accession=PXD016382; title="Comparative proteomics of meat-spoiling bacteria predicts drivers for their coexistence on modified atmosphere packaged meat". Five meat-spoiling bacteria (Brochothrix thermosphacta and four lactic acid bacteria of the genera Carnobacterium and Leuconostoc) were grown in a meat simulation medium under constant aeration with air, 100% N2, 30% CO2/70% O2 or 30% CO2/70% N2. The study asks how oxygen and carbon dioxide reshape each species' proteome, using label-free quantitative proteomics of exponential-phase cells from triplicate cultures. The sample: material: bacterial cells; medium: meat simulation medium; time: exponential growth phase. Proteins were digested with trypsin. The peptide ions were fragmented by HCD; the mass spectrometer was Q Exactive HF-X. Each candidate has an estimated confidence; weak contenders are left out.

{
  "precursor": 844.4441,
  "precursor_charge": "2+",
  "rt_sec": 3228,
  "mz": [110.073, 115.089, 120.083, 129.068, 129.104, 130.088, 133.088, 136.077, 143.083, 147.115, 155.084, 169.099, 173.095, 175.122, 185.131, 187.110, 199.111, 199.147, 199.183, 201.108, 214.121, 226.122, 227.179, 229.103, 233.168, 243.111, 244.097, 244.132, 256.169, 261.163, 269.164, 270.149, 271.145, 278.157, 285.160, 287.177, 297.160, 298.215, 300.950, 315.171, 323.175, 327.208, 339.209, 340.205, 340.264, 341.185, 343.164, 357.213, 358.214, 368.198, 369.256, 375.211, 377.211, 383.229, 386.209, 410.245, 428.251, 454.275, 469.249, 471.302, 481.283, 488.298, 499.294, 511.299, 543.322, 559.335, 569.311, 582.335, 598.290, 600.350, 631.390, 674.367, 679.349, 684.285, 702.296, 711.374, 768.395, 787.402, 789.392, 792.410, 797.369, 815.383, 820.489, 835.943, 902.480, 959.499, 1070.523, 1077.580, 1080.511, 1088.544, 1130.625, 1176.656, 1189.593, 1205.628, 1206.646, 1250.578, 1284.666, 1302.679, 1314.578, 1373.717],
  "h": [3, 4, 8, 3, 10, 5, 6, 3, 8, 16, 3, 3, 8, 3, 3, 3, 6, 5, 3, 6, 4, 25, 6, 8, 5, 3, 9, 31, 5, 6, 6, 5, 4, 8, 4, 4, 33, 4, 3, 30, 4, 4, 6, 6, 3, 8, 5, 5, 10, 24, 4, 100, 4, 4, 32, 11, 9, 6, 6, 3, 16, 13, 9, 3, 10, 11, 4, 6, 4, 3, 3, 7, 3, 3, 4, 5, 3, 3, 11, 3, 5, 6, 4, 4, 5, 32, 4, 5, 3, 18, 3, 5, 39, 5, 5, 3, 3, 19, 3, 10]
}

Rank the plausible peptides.
#1 AATAALTEGIDDALPMK (0.99)

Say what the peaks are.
{"y1+": 147.115, "y2+": 278.157, "y3+": 375.211, "y4+": 488.298, "y5+": 559.335, "y6+": 674.367, "y7+": 789.392, "y8+": 902.480, "y9+": 959.499, "y10+": 1088.544, "y11+": 1189.593, "y12+": 1302.679, "y13+": 1373.717, "b2+": 143.083, "b3+": 244.132, "b4+": 315.171, "b5+": 386.209, "b6+": 499.294, "y1-H2O+": 129.104, "y1-NH3+": 130.088, "y12-H2O+": 1284.666, "b3-H2O+": 226.122, "b4-H2O+": 297.160, "b5-H2O+": 368.198, "b6-H2O+": 481.283, "b7-H2O+": 582.335, "b8-H2O+": 711.374, "b9-H2O+": 768.395, "a2+": 115.089, "a4+": 287.177, "a5+": 358.214, "a6+": 471.302, "int. AT-H2O": 155.084, "int. AT": 173.095, "int. AL": 185.131, "int. PM-CO": 201.108, "int. PM": 229.103, "int. AAL": 256.169}